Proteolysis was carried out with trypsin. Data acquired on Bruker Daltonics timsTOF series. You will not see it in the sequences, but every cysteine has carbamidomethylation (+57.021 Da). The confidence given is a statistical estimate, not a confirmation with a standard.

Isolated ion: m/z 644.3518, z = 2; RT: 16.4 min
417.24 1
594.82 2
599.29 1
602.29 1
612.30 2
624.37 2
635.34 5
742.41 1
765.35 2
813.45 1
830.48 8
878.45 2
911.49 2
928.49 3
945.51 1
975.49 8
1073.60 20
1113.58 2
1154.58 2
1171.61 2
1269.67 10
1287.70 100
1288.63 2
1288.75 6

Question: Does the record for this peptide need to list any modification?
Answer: No, none to report.

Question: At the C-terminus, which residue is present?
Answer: Arginine [R].

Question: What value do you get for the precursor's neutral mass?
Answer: 1286.689 Da, found by subtracting 1.00728 from the m/z and multiplying the difference by 2.

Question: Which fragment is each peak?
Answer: y3 +LER 417.24; y7 830.48; y8 +D 945.51; y9 +K 1073.60; y10(2+) +D 594.82; b10 1113.58; y6-NH3 742.41; y7-NH3 813.45; y8-NH3 928.49; y10-NH3 1171.61; parent 1287.70

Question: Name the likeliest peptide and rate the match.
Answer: VDKDAVSRLER
Confidence: 0.99

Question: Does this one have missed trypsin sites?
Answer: 2 skipped, after K3 and R8.